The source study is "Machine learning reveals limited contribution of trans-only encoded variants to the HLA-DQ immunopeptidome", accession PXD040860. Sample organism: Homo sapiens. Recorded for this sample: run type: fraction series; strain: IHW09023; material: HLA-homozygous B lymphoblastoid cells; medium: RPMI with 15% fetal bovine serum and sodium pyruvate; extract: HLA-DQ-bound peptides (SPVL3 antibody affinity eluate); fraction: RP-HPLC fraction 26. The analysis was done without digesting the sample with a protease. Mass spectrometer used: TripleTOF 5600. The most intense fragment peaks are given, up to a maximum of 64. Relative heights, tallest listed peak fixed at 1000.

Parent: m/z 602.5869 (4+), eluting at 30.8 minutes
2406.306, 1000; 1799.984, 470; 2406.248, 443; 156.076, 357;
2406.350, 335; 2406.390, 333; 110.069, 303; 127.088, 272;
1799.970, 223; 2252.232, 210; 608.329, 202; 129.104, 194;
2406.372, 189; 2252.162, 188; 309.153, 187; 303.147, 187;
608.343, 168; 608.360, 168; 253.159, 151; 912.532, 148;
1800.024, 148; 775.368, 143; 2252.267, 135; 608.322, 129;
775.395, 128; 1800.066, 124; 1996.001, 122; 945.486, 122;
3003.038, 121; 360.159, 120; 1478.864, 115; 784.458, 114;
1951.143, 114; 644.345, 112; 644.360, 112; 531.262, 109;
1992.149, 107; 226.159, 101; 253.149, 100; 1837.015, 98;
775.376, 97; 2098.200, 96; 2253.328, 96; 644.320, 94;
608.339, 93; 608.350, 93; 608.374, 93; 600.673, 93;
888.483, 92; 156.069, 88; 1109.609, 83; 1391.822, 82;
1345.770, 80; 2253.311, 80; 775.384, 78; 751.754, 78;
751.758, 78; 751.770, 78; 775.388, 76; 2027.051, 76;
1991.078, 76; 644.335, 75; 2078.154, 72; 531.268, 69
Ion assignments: 110.07 is Imm-H | 127.09 is a2 | 156.08 is y1 | 303.15 is y2 | 360.16 is MID internal | 531.26 is y4 | 600.67 is y14^3 | 608.34 is b6 | 644.35 is y5 | 751.75 is y18^3 | 775.38 is y6 | 888.48 is y7 | 1391.82 is b12 | 1799.98 is y14 | 1992.15 is b17 | 2252.23 is b19 | 2253.31 is y18
Peptide: GPPKLDIRKEEKQIMIDIFH, near certain
Elemental formula: C109H179N29O30S
Monoisotopic mass: 2406.3093 Da
Matched intensity: 28%
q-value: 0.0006
From protein: Interferon gamma receptor 1 (IFNGR1, P15260)
Neutral mass: 2406.318 Da
Order taken from the database: G1-P2, P3-D6, I7-K12